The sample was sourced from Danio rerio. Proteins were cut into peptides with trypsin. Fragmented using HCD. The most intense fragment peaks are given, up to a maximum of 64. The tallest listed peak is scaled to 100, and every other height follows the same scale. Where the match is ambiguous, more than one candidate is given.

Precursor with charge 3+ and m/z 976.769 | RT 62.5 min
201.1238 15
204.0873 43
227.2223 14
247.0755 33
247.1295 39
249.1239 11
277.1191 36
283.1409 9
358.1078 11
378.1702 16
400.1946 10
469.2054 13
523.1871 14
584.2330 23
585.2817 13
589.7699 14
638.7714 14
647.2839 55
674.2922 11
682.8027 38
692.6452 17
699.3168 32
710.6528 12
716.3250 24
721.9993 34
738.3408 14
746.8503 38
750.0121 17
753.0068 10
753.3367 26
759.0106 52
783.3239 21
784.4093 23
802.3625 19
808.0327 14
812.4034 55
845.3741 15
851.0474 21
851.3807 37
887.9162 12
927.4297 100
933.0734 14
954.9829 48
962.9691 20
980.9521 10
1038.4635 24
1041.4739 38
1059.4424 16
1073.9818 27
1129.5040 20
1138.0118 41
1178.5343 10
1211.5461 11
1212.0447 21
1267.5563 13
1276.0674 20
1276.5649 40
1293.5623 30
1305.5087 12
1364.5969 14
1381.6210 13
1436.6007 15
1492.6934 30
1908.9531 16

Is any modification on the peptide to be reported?
Yes. To report: deamidation on N8.

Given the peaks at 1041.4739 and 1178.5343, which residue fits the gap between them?
The step is 137.0604; histidine (H) has residue mass 137.0589 and matches it.

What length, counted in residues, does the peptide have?
26 residues long.

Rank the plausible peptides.
RNEANNIN[Deamidated]NHDAKPGQGEDAQFEMDI
ID confidence: highly likely, 95%

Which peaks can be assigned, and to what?
247.0755 is internal MD, 247.1295 is y_2, 249.1239 is internal FE-CO, 277.1191 is internal FE, 283.1409 is internal PGQ, 378.1702 is y_3, 400.1946 is b_3, 469.2054 is internal PGQGE, 523.1871 is internal FEMD, 584.2330 is internal PGQGED, 585.2817 is b_5, 589.7699 is b_10^2, 638.7714 is b_11-NH3^2, 647.2839 is b_11^2, 674.2922 is b_12-NH3^2, 682.8027 is b_12^2, 699.3168 is b_6, 738.3408 is b_13-NH3^2, 746.8503 is b_13^2, 784.4093 is a_7, 812.4034 is b_7, 887.9162 is b_16^2, 927.4297 is b_8, 980.9521 is b_18^2, 1038.4635 is b_19^2, 1041.4739 is b_9, 1073.9818 is b_20^2, 1129.5040 is b_21-NH3^2, 1138.0118 is b_21^2, 1178.5343 is b_10, 1211.5461 is b_22^2, 1212.0447 is b_22^2 13C, 1267.5563 is b_23-NH3^2, 1276.0674 is b_23^2, 1276.5649 is b_23^2 13C, 1293.5623 is b_11, 1364.5969 is b_12, 1436.6007 is y_13, 1492.6934 is b_13